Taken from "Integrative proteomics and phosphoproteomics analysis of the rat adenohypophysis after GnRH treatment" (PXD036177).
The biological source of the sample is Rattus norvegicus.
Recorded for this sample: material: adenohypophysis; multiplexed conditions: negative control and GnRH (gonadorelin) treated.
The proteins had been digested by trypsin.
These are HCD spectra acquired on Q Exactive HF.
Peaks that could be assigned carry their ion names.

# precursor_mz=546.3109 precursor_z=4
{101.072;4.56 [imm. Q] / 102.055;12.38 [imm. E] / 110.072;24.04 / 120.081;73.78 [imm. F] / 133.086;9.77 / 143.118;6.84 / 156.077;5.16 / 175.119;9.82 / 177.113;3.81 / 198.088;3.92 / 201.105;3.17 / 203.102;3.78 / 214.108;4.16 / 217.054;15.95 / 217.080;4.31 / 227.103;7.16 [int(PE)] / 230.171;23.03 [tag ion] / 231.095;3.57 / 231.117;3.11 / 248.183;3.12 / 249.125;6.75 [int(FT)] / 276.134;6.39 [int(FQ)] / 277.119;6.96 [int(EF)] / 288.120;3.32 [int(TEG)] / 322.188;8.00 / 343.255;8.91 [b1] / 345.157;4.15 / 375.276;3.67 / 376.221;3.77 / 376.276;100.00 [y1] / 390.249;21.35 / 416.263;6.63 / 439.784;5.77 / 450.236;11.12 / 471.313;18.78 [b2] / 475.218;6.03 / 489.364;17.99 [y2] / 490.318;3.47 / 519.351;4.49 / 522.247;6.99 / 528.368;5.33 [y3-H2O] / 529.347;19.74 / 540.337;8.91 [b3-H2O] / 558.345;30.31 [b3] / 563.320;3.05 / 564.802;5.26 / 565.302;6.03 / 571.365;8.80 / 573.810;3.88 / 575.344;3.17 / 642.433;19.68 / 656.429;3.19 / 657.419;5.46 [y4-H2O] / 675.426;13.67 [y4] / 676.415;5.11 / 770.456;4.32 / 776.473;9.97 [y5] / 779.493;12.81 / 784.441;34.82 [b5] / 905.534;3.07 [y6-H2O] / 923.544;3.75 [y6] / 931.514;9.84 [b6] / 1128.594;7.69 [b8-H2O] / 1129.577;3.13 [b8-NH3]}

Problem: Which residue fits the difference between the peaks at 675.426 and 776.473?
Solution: The peaks are 101.047 apart, matching threonine (T) with residue mass 101.048.

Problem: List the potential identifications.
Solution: [TMT6plex]-LQSPEFQSLFTEGLK[TMT6plex]
Confidence: 99%

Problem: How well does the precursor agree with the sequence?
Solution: Against the calculated m/z of 546.3095, the error is +2.6 ppm.

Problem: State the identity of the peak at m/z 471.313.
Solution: The ion at m/z 471.313 is b2, corresponding to the first 2 residues (LQ), charge 1+.

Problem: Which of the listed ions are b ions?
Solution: b1, b2, b3, b5 and b6.

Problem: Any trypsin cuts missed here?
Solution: No.